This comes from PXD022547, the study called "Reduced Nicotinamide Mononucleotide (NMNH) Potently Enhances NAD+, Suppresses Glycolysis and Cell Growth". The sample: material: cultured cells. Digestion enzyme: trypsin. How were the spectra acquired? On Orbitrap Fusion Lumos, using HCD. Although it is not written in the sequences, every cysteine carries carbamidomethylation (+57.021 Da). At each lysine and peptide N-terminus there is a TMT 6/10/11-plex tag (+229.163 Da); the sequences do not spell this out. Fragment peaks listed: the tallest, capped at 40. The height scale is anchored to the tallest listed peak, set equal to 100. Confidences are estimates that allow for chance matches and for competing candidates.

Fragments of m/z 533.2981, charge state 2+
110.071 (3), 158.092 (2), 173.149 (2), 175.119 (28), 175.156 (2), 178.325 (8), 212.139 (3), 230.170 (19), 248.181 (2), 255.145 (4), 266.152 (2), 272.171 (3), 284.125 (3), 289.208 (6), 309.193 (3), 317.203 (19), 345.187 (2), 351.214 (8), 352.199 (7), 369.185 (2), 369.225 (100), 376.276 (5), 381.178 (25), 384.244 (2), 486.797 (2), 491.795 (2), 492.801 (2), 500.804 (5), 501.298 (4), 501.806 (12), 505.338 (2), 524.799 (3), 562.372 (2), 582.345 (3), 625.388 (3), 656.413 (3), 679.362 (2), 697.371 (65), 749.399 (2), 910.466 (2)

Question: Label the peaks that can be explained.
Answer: y1 at 175.119; y2 at 272.171; y3 at 369.225; y7 at 749.399; b1 at 317.203; b4 at 582.345; b5 at 697.371; y1-NH3 at 158.092; y2-NH3 at 255.145; y3-H2O at 351.214; y3-NH3 at 352.199; b5-H2O at 679.362; a1 at 289.208; internal-PPA at 266.152; internal-PAD at 284.125; internal-PPAD at 381.178; cleaved tag at 230.170

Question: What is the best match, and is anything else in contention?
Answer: SPPADPPR
Match probability: 99%

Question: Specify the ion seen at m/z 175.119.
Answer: The peak at m/z 175.119 comes from y1, that is, the last residue (R), charge 1+.

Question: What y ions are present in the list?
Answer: y1, y2, y3 and y7.